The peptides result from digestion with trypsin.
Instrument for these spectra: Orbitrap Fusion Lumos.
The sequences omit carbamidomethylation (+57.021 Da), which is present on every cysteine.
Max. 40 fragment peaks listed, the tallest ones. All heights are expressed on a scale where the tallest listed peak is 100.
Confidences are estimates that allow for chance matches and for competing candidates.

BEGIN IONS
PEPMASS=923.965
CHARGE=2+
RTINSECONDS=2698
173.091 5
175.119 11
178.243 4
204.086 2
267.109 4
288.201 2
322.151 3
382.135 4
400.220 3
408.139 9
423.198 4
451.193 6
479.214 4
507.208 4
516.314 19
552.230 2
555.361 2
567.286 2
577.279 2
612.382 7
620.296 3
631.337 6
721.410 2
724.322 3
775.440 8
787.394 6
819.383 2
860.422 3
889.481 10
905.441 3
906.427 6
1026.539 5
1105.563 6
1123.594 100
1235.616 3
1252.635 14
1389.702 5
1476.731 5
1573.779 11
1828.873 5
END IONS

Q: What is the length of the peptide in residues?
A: Number of residues: 17.

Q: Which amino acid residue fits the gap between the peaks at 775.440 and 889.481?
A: A residue mass of 114.043, that of asparagine (N), matches the observed gap of 114.041.

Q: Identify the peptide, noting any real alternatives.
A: TATPSHEPHNYGPAVLR
P(correct): 99%

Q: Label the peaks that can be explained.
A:
173.091 b2
175.119 y1
267.109 internal-HE
288.201 y2
322.151 internal-PSH
423.198 internal-TPSH
451.193 internal-PSHE
555.361 y5
577.279 b6-H2O
612.382 y6
724.322 b7
775.440 y7
787.394 y14²⁺
889.481 y8
1026.539 y9
1123.594 y10
1235.616 y11-NH3
1252.635 y11
1389.702 y12
1476.731 y13
1573.779 y14

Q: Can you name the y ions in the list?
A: y1, y2, y5, y6, y7, y8, y9, y10, y11, y12, y13 and y14.